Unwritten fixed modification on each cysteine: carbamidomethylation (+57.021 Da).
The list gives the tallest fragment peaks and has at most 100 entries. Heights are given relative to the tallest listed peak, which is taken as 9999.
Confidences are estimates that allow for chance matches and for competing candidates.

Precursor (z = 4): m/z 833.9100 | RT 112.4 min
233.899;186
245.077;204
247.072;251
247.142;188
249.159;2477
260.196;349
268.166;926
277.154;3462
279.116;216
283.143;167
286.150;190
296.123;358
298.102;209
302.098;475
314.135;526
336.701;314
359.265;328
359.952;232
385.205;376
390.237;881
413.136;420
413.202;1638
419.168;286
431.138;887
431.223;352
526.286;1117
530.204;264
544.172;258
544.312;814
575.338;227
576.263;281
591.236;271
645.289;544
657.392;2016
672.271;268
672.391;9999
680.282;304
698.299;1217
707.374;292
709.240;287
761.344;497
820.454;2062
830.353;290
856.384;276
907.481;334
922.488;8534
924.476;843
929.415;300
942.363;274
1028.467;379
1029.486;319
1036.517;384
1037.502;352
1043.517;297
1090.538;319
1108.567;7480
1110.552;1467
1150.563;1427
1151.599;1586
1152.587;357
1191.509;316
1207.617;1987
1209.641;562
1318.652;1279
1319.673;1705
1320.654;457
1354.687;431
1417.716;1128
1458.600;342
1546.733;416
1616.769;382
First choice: YLIGPIYSEGGPAVEDADMFVWSYPSEVLK
Conf.: near certain, 99%
Modified residues: none
Chemical formula: C156H226N32O47S
Calculated mass: 3331.5999 Da
Mass error: +3.3 ppm
Explained intensity: 75%
Bonds covered: 18 of 29
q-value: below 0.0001
From protein: FAD/NAD(P)-binding domain-containing protein (SMACR_05687, A0A8S8ZW16)
Residues: 459-488
Neutral mass: 3331.611 Da
Order taken from the database: Y1-L2, G4-P5, P12-A13, E15-M19, S23-Y24, S26-E27, L29-K30
Ion assignments: 245.077 [internal ED], 247.072 [internal DM], 247.142 [internal FV], 249.159 [a2], 260.196 [y2], 268.166 [internal IGP], 277.154 [b2], 279.116 [internal MF], 296.123 [internal PSE-H2O], 302.098 [internal DAD], 314.135 [internal PSE], 336.701 [y6++], 359.265 [y3], 390.237 [b3], 413.202 [internal PSEV], 431.138 [internal EDAD], 431.223 [internal GPIY], 526.286 [internal PSEVL], 544.312 [b5], 575.338 [y5], 657.392 [b6], 672.391 [y6], 820.454 [b7], 907.481 [b8], 922.488 [y8], 1036.517 [b9], 1090.538 [y9-H2O], 1108.567 [y9], 1150.563 [b11], 1207.617 [y10], 1318.652 [b13], 1354.687 [y11], 1417.716 [b14]

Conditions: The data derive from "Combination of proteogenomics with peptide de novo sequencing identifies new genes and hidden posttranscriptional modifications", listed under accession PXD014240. Taxonomy: Sordaria macrospora. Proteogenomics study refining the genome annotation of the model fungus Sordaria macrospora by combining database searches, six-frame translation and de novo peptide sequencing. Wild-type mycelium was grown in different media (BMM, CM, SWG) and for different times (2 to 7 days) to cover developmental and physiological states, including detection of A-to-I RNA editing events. Conditions of this sample: strain: R19027 (wild type); genotype: wild type; genome: PRJNA391581; material: mycelium; time: 7 days; medium: BMM liquid medium; method: trypsin digestion, pH 8. The proteins underwent trypsin digestion.